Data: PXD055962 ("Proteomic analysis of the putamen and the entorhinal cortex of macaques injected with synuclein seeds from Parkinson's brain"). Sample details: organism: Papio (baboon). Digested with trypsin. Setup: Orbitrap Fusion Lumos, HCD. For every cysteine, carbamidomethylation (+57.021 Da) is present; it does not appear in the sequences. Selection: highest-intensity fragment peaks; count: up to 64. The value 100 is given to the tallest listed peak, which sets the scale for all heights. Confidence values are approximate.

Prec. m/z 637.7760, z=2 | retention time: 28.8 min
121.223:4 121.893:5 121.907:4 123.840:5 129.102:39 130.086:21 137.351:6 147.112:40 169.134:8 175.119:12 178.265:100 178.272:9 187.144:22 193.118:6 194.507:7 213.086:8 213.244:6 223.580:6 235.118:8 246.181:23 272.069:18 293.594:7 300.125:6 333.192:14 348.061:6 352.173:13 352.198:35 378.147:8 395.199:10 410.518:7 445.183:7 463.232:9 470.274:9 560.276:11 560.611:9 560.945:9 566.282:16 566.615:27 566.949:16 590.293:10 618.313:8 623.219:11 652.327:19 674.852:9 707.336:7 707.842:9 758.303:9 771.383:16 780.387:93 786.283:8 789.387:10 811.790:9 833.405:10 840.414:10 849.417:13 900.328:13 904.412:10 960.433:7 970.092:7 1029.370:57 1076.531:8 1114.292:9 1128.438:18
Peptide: [-17.0265]-QCVDHYNEVK (99%)
Mods: cyclisation to pyroglutamate on the N-terminus
Chemical formula: C54H79N15O19S
Theoretical neutral mass: 1273.5397 Da
Protein match: NADH dehydrogenase [ubiquinone] 1 alpha subcomplex subunit 10, mitochondrial (NDUFA10, A0A8I5N3V0)
Position in protein: 182-191
Measured neutral mass: 1273.537 Da
Order not fixed by the main ion series: Q1-C2
Ion assignments:
129.102	y(1)-18
130.086	y(1)-17
147.112	y(1)
246.181	y(2)
272.069	b(2)
395.199	y(6)(2+)
623.219	b(5)
652.327	y(5)
771.383	y(6)-18
786.283	b(6)
789.387	y(6)
900.328	b(7)
904.412	y(7)
1029.370	b(8)
1128.438	b(9)